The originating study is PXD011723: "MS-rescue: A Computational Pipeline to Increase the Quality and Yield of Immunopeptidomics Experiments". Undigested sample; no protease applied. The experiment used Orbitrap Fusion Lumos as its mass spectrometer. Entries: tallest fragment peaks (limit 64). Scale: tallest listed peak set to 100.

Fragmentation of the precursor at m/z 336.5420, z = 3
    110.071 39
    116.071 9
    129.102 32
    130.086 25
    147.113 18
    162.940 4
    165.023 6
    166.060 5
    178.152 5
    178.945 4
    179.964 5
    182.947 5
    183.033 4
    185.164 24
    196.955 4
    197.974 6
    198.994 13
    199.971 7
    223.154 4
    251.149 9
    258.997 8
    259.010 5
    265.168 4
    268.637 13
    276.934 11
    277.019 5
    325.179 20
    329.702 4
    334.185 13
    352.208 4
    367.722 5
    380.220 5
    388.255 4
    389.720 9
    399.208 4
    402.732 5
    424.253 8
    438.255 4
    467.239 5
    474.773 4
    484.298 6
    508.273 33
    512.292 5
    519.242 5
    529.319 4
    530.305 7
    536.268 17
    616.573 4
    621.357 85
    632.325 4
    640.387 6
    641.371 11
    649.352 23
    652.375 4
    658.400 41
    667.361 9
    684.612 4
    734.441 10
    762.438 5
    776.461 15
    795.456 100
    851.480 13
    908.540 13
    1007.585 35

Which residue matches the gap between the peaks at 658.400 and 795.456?
Observed 137.056, residue mass 137.059, matched to histidine (H).

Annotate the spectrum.
  110.071 Imm-H
  129.102 y1-18
  130.086 y1-17
  147.113 y1
  185.164 a2
  329.702 y6^2
  388.255 y4
  389.720 y7-17^2
  399.208 int NRGA
  641.371 y6-17
  658.400 y6
  795.456 y7
  908.540 y8

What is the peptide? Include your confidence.
VLHNRGALK, probability 99%